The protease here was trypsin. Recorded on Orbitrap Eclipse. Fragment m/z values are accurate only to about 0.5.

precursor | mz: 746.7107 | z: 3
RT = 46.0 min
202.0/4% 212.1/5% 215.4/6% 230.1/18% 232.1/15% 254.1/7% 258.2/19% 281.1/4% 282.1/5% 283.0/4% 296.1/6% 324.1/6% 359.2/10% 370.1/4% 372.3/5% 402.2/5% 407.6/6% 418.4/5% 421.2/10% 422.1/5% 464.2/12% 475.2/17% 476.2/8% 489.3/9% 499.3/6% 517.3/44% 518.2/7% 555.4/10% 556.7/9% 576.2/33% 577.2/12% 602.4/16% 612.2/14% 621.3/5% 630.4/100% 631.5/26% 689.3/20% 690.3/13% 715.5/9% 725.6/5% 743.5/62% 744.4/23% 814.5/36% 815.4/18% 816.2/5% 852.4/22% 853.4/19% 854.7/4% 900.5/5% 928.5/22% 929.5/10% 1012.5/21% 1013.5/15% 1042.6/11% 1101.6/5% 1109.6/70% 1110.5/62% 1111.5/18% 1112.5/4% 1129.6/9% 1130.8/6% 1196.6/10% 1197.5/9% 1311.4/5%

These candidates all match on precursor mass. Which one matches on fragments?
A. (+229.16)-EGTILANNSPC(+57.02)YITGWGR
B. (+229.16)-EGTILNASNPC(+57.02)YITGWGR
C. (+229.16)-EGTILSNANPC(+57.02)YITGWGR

The answer is (+229.16)-EGTILANNSPC(+57.02)YITGWGR, option A.

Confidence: very high, 99%
Peak annotations: 232.1 y2, 359.2 b1, 475.2 y4, 489.3 a3, 499.3 b3-H2O, 517.3 b3, 518.2 b3 iso1, 555.4 y9 2+, 576.2 y5, 577.2 y5 iso1, 602.4 a4, 612.2 b4-H2O, 630.4 b4, 631.5 b4 iso1, 689.3 y6, 743.5 b5, 744.4 b5 iso1, 814.5 b6, 815.4 b6 iso1, 852.4 y7, 900.5 a7, 928.5 b7, 929.5 b7 iso1, 1012.5 y8, 1013.5 y8 iso1, 1042.6 b8, 1109.6 y9, 1110.5 y9 iso1, 1129.6 b9, 1130.8 b9 iso1, 1196.6 y10, 1197.5 y10 iso1